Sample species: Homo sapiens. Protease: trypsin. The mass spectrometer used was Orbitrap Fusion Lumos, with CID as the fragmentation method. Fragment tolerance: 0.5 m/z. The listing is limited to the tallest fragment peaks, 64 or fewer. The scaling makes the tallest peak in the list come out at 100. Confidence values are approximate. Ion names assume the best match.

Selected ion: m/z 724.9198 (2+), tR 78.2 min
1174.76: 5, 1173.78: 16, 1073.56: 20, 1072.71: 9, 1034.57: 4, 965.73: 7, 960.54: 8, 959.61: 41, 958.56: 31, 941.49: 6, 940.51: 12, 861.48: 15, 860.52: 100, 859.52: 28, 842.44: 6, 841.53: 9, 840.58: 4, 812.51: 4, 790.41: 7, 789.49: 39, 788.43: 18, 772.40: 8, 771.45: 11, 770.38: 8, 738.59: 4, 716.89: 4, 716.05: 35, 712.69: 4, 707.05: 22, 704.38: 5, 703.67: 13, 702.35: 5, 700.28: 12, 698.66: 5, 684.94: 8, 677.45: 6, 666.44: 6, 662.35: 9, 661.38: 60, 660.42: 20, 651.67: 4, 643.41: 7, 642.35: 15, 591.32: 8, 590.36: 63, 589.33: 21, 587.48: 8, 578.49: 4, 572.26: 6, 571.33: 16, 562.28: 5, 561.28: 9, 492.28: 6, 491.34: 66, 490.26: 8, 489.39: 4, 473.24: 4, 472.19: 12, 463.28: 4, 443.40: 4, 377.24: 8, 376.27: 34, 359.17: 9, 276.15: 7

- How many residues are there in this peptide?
  Number of residues: 11.

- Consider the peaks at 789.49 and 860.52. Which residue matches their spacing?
  Measured gap 71.03 versus residue mass 71.04: a match to alanine (A).

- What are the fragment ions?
  376.27 [y1+ +K[TMT6plex]] | 491.34 [y2+ +D] | 590.36 [y3+ +V] | 661.38 [y4+ +A] | 789.49 [y5+ +Q] | 860.52 [y6+ +A] | 959.61 [y7+ +V] | 1072.71 [y8+ +L] | 1173.78 [y9+ +T] | 587.48 [y9++] | 276.15 [b2+ +FQ] | 377.24 [b3+ +T] | 490.26 [b4+ +L] | 589.33 [b5+ +V] | 660.42 [b6+ +A] | 788.43 [b7+ +Q] | 859.52 [b8+ +A] | 958.56 [b9+ +V] | 1073.56 [b10+ +D] | 359.17 [b3-H2O+] | 472.19 [b4-H2O+] | 571.33 [b5-H2O+] | 642.35 [b6-H2O+] | 770.38 [b7-H2O+] | 841.53 [b8-H2O+] | 940.51 [b9-H2O+] | 771.45 [b7-NH3+ or y5-H2O+] | 716.05 [precursor-H2O++] | 492.28 [y2+ M+1] | 591.32 [y3+ M+1] | 662.35 [y4+ M+1] | 790.41 [y5+ M+1] | 861.48 [y6+ M+1] | 960.54 [y7+ M+1] | 1174.76 [y9+ M+1]

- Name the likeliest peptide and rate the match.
  FQTLVAQAVDK[TMT6plex] - firm

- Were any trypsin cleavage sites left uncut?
  Zero.

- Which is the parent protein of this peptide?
  Putative nucleotidyltransferase MAB21L1 (MAB21L1, Q13394), residues 132 to 142; number of other genes with the same peptide: 1.

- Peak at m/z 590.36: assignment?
  m/z 590.36 = y3+; the last 3 residues (VDK), charge 1+.